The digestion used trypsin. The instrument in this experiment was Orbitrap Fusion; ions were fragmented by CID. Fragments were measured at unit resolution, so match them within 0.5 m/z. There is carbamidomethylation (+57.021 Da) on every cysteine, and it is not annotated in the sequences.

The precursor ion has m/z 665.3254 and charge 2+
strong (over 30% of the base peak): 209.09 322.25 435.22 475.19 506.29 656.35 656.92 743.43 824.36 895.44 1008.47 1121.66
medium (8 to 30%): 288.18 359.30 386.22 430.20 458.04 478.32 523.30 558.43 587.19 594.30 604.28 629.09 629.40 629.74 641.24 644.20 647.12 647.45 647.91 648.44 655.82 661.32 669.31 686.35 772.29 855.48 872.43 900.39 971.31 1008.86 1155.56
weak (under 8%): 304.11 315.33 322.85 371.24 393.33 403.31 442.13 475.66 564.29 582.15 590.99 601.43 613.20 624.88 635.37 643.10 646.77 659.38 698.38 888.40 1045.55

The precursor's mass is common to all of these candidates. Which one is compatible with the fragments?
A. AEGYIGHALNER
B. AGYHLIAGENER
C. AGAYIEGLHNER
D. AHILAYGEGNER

D.

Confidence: 99%
Peak labels:
ion	m/z
b3	322.25
y10	1121.66
y7	824.36
y8	895.44
y9	1008.47
b5	506.29
prec-H2O^2+	656.35
b2	209.09
y4	475.19
b4	435.22
y6	661.32
b8	855.48
b6	669.31
b11	1155.56
y11^2+	629.74
y5	604.28
y5-NH3	587.19
a5	478.32
a7	698.38